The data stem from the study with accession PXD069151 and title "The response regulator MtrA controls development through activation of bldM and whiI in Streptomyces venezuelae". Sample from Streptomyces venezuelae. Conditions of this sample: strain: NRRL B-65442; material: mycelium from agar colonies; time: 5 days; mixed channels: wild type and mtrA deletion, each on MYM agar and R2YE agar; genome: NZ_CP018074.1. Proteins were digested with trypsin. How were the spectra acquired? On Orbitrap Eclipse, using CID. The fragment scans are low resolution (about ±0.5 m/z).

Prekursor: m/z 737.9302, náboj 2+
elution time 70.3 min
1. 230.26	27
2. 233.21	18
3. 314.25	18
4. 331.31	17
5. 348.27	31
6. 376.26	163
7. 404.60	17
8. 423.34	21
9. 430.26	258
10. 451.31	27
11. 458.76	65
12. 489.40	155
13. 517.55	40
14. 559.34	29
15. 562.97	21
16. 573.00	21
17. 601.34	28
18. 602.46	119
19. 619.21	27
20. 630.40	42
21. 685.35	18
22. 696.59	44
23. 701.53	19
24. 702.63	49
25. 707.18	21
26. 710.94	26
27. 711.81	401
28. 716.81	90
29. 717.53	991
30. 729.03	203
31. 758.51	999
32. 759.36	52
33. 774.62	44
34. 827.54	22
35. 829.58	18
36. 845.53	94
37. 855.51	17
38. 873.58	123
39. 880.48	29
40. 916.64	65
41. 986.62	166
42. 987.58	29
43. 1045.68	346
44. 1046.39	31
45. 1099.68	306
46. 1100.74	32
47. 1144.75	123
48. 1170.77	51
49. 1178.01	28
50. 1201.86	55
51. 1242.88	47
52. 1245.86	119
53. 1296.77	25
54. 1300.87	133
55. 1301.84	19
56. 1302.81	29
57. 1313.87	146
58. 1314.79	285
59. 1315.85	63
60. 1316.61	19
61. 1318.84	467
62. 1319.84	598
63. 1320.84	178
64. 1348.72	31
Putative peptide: [TMTpro]-ALLDGAAEVGVR, probability 99%
Elemental formula: C58[13C]7H112N16[15N]2O20 | Mass error: -1.2 ppm | Intensity explained: 60% | Cleavages seen: 11 of 11 | Source protein: ATP-dependent helicase HrpB (hrpB, A0A5P2AWZ4) | Residues: 446-457 | Neutral mass: 1473.846 Da
Peak assignments: y3 (331.31) | y4 (430.26) | y5 (559.34) | y6 (630.40) | y8 (758.51) | y9 (873.58) | y10 (986.62) | y11 (1099.68) | b1 (376.26) | b2 (489.40) | b3 (602.46) | b4 (717.53) | b5 (774.62) | b6 (845.53) | b7 (916.64) | b8 (1045.68) | b9 (1144.75) | b10 (1201.86) | b11 (1300.87) | y3-NH3 (314.25) | y9-H2O (855.51) | b6-H2O (827.54) | a1 (348.27) | precursor-H2O^2+ (729.03) | y8 M+1 (759.36) | y10 M+1 (987.58) | y11 M+1 (1100.74) | b11 M+1 (1301.84)